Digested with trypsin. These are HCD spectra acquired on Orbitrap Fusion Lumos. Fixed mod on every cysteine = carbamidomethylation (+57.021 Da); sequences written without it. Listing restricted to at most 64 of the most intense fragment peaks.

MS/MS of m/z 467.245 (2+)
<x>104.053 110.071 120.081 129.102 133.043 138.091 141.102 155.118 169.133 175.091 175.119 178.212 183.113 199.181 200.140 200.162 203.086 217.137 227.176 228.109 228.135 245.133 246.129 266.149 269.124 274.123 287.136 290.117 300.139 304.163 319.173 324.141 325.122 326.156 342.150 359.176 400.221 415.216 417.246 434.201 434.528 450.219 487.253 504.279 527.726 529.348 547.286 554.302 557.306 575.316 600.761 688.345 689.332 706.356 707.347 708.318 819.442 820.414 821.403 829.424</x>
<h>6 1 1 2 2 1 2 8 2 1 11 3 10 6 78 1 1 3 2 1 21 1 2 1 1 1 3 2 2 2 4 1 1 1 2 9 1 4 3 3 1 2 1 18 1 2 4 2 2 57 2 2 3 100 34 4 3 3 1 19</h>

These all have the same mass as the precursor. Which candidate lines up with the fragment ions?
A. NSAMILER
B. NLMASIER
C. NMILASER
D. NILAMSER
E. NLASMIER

Option B. Ion types: b and y; matched: 4 for A, 9 for B, 5 for C, 5 for D and 6 for E.

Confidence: 0.99
Fragment ions:
104.053 → immonium M
175.091 → int. MA-28
175.119 → y1
200.140 → a2
203.086 → int. MA
217.137 → int. LM-28
228.135 → b2
245.133 → int. LM
287.136 → y2-17
290.117 → int. MAS
304.163 → y2
342.150 → b3-17
359.176 → b3
400.221 → y3-17
417.246 → y3
487.253 → y4-17
504.279 → y4
557.306 → y5-18
575.316 → y5
688.345 → y6-18
689.332 → y6-17
706.356 → y6
819.442 → y7